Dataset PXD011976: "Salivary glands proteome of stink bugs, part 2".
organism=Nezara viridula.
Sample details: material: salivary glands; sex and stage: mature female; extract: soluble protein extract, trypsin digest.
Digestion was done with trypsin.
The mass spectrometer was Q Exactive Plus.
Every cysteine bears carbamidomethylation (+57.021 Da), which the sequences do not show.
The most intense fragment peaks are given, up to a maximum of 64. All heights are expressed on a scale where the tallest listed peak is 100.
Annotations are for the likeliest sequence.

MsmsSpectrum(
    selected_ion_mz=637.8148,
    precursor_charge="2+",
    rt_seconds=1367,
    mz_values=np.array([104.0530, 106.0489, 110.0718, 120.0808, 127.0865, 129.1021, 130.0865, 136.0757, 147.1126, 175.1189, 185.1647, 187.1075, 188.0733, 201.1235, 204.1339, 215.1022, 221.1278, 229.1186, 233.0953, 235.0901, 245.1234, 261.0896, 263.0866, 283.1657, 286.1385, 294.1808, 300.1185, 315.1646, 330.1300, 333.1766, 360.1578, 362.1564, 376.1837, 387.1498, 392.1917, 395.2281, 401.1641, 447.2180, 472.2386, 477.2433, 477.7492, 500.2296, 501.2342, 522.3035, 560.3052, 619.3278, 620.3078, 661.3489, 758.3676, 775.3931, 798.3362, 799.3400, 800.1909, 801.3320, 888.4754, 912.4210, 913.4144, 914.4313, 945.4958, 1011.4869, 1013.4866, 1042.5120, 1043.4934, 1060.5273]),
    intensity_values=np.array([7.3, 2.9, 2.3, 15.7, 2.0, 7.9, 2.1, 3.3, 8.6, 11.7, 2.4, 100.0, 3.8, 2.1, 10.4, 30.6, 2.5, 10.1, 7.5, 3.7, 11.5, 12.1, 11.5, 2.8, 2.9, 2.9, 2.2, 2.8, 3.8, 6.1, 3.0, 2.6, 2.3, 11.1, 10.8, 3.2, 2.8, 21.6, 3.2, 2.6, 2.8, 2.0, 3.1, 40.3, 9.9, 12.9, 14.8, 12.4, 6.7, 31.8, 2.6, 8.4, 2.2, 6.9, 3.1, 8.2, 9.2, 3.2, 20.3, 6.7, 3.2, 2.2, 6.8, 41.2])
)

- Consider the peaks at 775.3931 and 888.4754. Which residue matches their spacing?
  It works out to 113.0823, which fits leucine or isoleucine (L/I) (residue mass 113.0841).

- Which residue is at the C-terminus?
  The residue is lysine (K).

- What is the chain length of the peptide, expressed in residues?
  The peptide is 12 residues long.

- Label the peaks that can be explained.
  129.1021 -> y1-H2O | 130.0865 -> y1-NH3 | 147.1126 -> y1 | 187.1075 -> a2 | 204.1339 -> y2 | 215.1022 -> b2 | 286.1385 -> int DGL | 315.1646 -> y3-H2O | 330.1300 -> b3 | 333.1766 -> y3 | 387.1498 -> b4 | 447.2180 -> y4 | 472.2386 -> a5 | 500.2296 -> b5 | 560.3052 -> y5 | 661.3489 -> y6 | 758.3676 -> y7-NH3 | 775.3931 -> y7 | 888.4754 -> y8 | 945.4958 -> y9 | 1042.5120 -> y10-H2O | 1043.4934 -> y10-NH3 | 1060.5273 -> y10

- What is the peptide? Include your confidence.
  DVDGLNTINEGK
Estimated confidence: very high
Not ruled out: none close

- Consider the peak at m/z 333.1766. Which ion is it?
  What appears at m/z 333.1766 is y3, namely the last 3 residues (EGK), charge 1+.

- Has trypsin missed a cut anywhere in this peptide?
  None present.

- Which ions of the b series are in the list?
  b2, b3, b4 and b5.

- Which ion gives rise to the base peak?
  The ion a2 accounts for m/z 187.1075: the first 2 residues (DV), charge 1+, minus CO.